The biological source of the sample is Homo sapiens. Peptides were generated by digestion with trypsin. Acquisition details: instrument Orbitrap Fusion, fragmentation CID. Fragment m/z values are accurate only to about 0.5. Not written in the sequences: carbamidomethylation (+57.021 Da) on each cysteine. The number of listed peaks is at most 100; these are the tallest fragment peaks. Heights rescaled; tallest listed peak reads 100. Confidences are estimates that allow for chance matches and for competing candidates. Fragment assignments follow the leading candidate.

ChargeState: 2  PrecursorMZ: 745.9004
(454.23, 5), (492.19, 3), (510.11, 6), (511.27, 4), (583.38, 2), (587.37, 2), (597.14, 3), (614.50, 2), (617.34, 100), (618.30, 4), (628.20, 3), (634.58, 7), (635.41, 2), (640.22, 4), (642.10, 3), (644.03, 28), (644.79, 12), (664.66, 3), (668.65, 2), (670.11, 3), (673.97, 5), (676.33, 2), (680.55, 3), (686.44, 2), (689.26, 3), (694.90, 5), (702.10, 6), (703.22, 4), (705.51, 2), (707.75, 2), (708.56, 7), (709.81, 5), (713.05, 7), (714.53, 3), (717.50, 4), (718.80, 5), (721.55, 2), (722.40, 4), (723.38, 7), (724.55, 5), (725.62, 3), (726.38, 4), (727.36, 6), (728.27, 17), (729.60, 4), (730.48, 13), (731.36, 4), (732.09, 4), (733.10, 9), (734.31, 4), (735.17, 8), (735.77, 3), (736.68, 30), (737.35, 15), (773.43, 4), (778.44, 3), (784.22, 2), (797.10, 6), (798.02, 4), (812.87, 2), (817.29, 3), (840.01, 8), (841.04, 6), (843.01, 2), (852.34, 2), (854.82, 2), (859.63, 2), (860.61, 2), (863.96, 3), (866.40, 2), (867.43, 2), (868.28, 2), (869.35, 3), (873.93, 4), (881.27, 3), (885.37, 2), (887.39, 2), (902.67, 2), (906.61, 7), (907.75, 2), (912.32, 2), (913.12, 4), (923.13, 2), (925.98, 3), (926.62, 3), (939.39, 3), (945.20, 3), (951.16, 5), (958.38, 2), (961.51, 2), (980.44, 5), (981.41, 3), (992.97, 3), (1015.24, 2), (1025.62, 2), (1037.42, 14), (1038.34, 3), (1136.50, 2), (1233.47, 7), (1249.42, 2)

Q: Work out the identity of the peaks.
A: {"y5": 583.38, "y6": 640.22, "y9": 980.44, "y10": 1037.42, "y12": 1233.47, "y12++": 617.34, "b5": 454.23, "p-H2O++": 736.68, "y9 iso1": 981.41, "y10 iso1": 1038.34}

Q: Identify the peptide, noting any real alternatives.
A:
- SGLPVGPENGVELSK(+8) (0.99)